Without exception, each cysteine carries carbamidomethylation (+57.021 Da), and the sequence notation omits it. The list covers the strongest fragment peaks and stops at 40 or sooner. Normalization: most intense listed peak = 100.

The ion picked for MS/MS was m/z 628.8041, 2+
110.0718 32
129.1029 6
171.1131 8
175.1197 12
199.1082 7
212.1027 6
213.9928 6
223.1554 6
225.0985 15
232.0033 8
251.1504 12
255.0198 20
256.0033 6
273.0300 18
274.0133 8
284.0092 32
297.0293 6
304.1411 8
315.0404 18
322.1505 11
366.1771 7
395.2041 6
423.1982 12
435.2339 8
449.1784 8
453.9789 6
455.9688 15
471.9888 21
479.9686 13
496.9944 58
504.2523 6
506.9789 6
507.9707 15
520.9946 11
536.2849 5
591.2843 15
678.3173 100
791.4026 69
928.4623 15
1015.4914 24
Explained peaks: 678.32 is y6, 791.40 is y7, 110.07 is H immonium, 1015.49 is y9, 591.28 is y5, 928.46 is y8, 225.10 is SH internal, 175.12 is y1, 251.15 is HL internal, 322.15 is PSH internal, 435.23 is PSHL internal, 304.14 is PSH-H2O internal, 504.25 is y4, 223.16 is HL-CO internal
Interpretation: [Carbamyl]-TPSHLSSNSQR (high)
Calculated mass: 1255.5905 Da | Matched intensity: 50% | Bond coverage: 7 of 10 | Source protein: Centromere protein F (CENPF, P49454) | Residues: 224-234 | Stretches of unproven order: T1-P2, N8-Q10

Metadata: Sample origin: Homo sapiens. The sample: strain: HEK293T; material: cells; method: Q Exactive, data-dependent MS/MS. The protease here was trypsin. The spectra were recorded with HCD fragmentation.